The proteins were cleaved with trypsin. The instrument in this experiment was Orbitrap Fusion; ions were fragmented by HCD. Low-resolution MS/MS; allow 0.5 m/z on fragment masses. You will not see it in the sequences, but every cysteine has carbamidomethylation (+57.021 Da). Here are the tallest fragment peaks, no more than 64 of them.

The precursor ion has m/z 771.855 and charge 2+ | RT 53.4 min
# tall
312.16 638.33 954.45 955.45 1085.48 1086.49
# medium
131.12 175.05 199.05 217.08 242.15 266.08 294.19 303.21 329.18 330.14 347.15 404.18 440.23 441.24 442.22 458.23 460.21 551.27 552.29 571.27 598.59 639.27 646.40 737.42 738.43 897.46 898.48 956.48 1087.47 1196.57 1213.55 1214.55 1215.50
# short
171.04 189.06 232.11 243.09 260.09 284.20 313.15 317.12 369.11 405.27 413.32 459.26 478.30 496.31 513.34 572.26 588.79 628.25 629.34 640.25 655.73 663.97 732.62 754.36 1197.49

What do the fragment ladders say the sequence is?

Precursor (2+) at m/z 771.855: neutral mass 1541.695 Da.

y series, C-terminal residue first, counted from water plus a proton (19.018):
y1 175.05: +156.03 = R
y2 303.21: +128.16 = K/Q
y3 404.18: +100.97 = T
y4 551.27: +147.09 = F
y5 638.33: +87.06 = S
y6 737.42: +99.09 = V
y7 897.46: +160.04 = C(+57.02)
y8 954.45: +56.99 = G
y9 1085.48: +131.03 = M
y10 1213.55: +128.07 = K/Q
MH+ exceeds the last y ion by 329.15, corresponding to a gap, not read here

b series from the N-terminal end, starting value H+ (1.007):
b2 217.08: +216.07 = a gap, perhaps D + T, or E + S
b3 330.14: +113.06 = L/I
b4 458.23: +128.09 = K/Q
b6 646.40: +188.17 = a gap, perhaps G + M, or S + T

These singly charged ions give only part of the sequence: [gap 216.07]L(K/Q)MGCVSFT(K/Q)R. L = Leu or Ile.

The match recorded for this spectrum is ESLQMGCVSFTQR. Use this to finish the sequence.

The gap of 216.07 is ES, calculated 216.075.
Total: 1541.697 Da calculated, 1541.695 Da from the precursor.

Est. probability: 99%
Matched peaks: {"y1": 175.05, "a2": 189.06, "b2-H2O": 199.05, "b2": 217.08, "y2": 303.21, "b3-H2O": 312.16, "b3": 330.14, "y6++": 369.11, "y3": 404.18, "y3 isotope": 405.27, "b4-H2O": 440.23, "b4": 458.23, "b4 isotope": 459.26, "y4": 551.27, "y4 isotope": 552.29, "b5-H2O": 571.27, "b6-H2O": 628.25, "y5": 638.33, "y5 isotope": 639.27, "b6": 646.40, "y11++": 663.97, "y6": 737.42, "y6 isotope": 738.43, "y7": 897.46, "y7 isotope": 898.48, "y8": 954.45, "y8 isotope": 955.45, "y9": 1085.48, "y9 isotope": 1086.49, "y10-NH3": 1196.57, "y10-NH3 isotope": 1197.49, "y10": 1213.55, "y10 isotope": 1214.55}